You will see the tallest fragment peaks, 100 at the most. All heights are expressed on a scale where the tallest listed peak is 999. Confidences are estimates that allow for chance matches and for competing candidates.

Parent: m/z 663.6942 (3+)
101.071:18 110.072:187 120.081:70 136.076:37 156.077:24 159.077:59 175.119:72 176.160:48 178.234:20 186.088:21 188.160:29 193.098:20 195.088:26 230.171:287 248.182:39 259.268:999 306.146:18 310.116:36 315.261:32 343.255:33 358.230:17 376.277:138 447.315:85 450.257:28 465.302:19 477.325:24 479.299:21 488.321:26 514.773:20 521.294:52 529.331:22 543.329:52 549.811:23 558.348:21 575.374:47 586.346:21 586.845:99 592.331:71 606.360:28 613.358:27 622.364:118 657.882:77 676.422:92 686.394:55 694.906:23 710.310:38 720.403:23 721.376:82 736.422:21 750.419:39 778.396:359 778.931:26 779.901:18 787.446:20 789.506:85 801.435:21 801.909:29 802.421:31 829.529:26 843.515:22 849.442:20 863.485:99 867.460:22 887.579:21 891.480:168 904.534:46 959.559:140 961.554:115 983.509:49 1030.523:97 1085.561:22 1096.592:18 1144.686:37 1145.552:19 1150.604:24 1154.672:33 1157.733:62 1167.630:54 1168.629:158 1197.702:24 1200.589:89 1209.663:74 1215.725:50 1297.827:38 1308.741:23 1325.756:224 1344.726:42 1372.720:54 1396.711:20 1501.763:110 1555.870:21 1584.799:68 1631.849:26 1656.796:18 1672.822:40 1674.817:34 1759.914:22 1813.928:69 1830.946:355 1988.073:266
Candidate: (+229.16)-GYAAEGIHGDLTQAK(+229.16)
Confidence: strong, 90%
Modified residues: a TMT 6/10/11-plex tag on the N-terminus and a TMT 6/10/11-plex tag on K15
Chemical formula: C82[13C]8H143N21[15N]2O27
Calculated monoisotopic mass: 1988.0733 Da
Mass error: -6.3 ppm
Share of listed intensity explained: 32%
Bonds covered: 13 of 14
Protein: DEAD-box ATP-dependent RNA helicase CshA (cshA, P96614)
Protein positions: 265-279
Species: Bacillus subtilis
Observed mass: 1988.061 Da
Identified fragments: b6 at 778.396 | whole tag at 230.171 | Imm-H at 110.072 | b7 at 891.480 | y1 at 376.277 | y7 at 961.554 | a7 at 863.485 | y4 at 676.422 | b10 at 1200.589 | y2 at 447.315 | y5 at 789.506 | b5 at 721.376 | b4 at 592.331 | b3 at 521.294 | y3 at 575.374 | y6 at 904.534 | Imm-Y at 136.076 | internal HGD at 310.116 | b2 at 450.257 | y8(2+) at 549.811 | b9 at 1085.561 | y3-NH3 at 558.348 | b8(2+) at 514.773 | b12-H2O at 1396.711 | Imm-Q at 101.071 | internal YAA at 306.146

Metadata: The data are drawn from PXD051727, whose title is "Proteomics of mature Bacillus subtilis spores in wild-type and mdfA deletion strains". Organism: Bacillus subtilis PY79. The sample: strain: PY79; material: mature spores; extract: high pH reversed-phase peptide fraction; fraction: 3. The digesting enzyme was trypsin. MS instrument: Orbitrap Fusion.